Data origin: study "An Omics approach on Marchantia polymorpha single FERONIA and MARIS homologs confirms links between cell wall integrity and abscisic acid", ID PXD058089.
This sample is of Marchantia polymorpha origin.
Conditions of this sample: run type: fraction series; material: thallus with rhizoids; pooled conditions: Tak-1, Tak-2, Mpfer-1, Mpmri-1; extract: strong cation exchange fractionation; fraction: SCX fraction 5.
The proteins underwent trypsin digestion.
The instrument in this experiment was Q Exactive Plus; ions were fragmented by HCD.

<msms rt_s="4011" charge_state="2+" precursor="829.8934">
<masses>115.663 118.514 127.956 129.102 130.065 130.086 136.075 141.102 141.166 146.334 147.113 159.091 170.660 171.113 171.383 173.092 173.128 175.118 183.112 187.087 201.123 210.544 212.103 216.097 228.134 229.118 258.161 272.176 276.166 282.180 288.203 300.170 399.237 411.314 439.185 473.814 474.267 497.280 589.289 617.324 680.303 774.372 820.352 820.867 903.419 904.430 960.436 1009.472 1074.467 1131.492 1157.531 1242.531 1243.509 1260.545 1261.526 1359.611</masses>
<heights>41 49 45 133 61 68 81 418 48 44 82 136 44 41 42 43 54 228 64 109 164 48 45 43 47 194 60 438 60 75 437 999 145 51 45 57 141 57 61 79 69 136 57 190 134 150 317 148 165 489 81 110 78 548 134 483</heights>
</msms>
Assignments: 159.09 is imm W; 175.12 is y_1; 201.12 is int. VE-CO; 229.12 is int. VE; 272.18 is a_2; 288.20 is y_2; 300.17 is b_2; 399.24 is b_3; 474.27 is y_4; 589.29 is y_5; 680.30 is y_13²⁺; 774.37 is y_7; 903.42 is y_8; 904.43 is y_8 13C; 960.44 is y_9; 1074.47 is y_10; 1131.49 is y_11; 1242.53 is y_12-H2O; 1243.51 is y_12-NH3; 1260.55 is y_12; 1359.61 is y_13
Possible peptides:
* LWVEGNGENADADLR (99%)
Formula: C70H107N21O26 | Backbone bonds with an ion: 11 of 14 | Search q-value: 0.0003 | Source protein: NADH dehydrogenase [ubiquinone] iron-sulfur protein 1, mitochondrial (AXG93_2423s1290, A0A176VNQ2) | Residues: 452-466 | Protein's organism: Marchantia polymorpha | Neutral mass: 1657.772 Da